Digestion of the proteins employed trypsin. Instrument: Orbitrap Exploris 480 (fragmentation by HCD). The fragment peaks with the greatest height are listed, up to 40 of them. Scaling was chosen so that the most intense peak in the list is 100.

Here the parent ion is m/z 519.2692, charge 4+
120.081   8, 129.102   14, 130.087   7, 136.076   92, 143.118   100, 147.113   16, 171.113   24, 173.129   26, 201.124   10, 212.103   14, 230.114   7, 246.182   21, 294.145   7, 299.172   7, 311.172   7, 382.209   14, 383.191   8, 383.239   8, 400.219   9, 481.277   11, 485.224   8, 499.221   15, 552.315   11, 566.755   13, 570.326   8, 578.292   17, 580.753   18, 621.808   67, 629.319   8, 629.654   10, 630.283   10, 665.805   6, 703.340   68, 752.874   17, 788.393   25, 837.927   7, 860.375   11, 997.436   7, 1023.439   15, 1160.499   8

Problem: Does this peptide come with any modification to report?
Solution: No, there is none to report.

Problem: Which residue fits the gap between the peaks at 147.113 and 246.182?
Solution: gap=99.069; residue=valine (V); residue mass=99.068

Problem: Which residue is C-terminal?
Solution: K (lysine).

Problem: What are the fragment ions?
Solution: y1+ +K at 147.11; y2+ +V at 246.18; y3+ +H at 383.24; y10++ at 578.29; y11++ +S at 621.81; y12++ +Y at 703.34; y13++ +V at 752.87; y14++ +A at 788.39; y15++ +V at 837.93; b2+ +GI at 171.11; b3+ +Q at 299.17; b4+ +T at 400.22; b6+ +VA at 570.33; y1-H2O+ at 129.10; y1-NH3+ at 130.09; b4-H2O+ at 382.21; b4-NH3+ at 383.19; b5-H2O+ at 481.28; b6-H2O+ at 552.32; a2+ at 143.12; int TV-CO at 173.13; int TV at 201.12; int QT-H2O at 212.10; int QT at 230.11; immonium Y at 136.08

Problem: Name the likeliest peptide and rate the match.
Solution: {"GIQTVAVYSDADRDSLHVK": 0.99}

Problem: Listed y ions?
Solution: y1, y2, y3, y10, y11, y12, y13, y14 and y15.

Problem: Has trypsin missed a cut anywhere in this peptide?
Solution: missed=1; after R13.

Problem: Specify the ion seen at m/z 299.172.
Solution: mz=299.172; ion=b3+; description=the first 3 residues (GIQ), charge 1+

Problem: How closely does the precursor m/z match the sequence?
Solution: Calc. m/z 519.2695, error -0.7 ppm.